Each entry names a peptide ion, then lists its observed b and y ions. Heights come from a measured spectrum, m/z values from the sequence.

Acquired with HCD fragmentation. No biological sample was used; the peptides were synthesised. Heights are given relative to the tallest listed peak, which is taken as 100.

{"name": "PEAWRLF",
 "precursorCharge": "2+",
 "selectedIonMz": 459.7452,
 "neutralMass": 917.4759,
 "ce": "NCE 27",
 "Mz": [692.39,821.43,227.10,621.35,298.14,320.66,377.21,435.27,166.09,279.17],
 "RelativeIntensity": [100,80,33,17,7,7,4,4,3,2],
 "ion": ["y5+","y6+","b2+","y4+","b3+","b5++","b6++","y3+","y1+","y2+"]}

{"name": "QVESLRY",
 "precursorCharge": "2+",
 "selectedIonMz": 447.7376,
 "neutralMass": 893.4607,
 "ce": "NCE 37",
 "Mz": [182.08,667.34,538.30,357.20,338.18,451.27,713.39,766.41,228.13],
 "RelativeIntensity": [100,62,39,23,16,10,10,9,5],
 "ion": ["y1+","y5+","y4+","b6++","y2+","y3+","b6+","y6+","b2+"]}

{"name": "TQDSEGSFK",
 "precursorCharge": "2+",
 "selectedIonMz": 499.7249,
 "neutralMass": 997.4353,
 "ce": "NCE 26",
 "Mz": [769.34,230.11,654.31,438.23,449.20,897.39,147.11,345.14,567.28,294.18],
 "RelativeIntensity": [100,36,18,9,8,6,5,3,3,2],
 "ion": ["y7+","b2+","y6+","y4+","y8++","y8+","y1+","b3+","y5+","y2+"]}

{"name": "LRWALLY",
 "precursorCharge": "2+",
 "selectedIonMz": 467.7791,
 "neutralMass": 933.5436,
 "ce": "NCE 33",
 "Mz": [640.39,182.08,753.48,527.31,295.17,270.19,456.27,264.16,821.47],
 "RelativeIntensity": [100,57,48,28,11,6,3,1,1],
 "ion": ["b5+","y1+","b6+","b4+","y2+","b2+","b3+","b4++","y6+"]}

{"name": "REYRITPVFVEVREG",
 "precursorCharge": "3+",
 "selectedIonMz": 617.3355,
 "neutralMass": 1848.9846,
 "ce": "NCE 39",
 "Mz": [460.25,835.43,695.88,581.82,303.16,589.29,688.36,1031.55,631.36,508.29,934.50,286.15,410.23,449.21,782.93,745.41,1132.60,361.18,295.15,516.28,623.35,847.45,1245.68,205.08,1015.57],
 "RelativeIntensity": [100,82,80,59,48,48,48,48,27,23,20,18,14,14,11,9,9,7,5,5,5,5,5,2,2],
 "ion": ["y4+","y7+","b11++","b9++","b4++","y5+","y6+","y9+","b10++","b8++","y8+","b2+","b6++","b3+","y13++","b12++","y10+","y3+","y5++","y9++","y11++","y14++","y11+","y2+","b8+"]}

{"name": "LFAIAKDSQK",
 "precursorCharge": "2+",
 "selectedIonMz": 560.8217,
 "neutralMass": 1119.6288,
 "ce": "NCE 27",
 "Mz": [860.48,676.36,430.75,332.20,261.16,504.28,789.45,605.33,147.11,362.20,759.44,477.23,1007.55,395.23,445.28,974.53,516.32,846.47],
 "RelativeIntensity": [100,64,59,53,52,47,42,21,17,16,14,10,10,9,9,8,4,2],
 "ion": ["y8+","y6+","y8++","b3+","b2+","y9++","y7+","y5+","y1+","y3+","b7+","y4+","y9+","y7++","b4+","b9+","b5+","b8+"]}

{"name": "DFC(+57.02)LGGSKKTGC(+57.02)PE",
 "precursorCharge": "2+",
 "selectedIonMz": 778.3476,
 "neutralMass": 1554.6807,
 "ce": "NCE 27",
 "Mz": [245.11,423.13,647.30,1020.48,720.83,1133.56,1311.58,567.28,691.31,963.46,263.10,656.29],
 "RelativeIntensity": [100,57,50,50,36,21,21,14,14,14,7,7],
 "ion": ["y2+","b3+","y12++","y10+","y13++","y11+","b12+","y11++","y6+","y9+","b2+","b12++"]}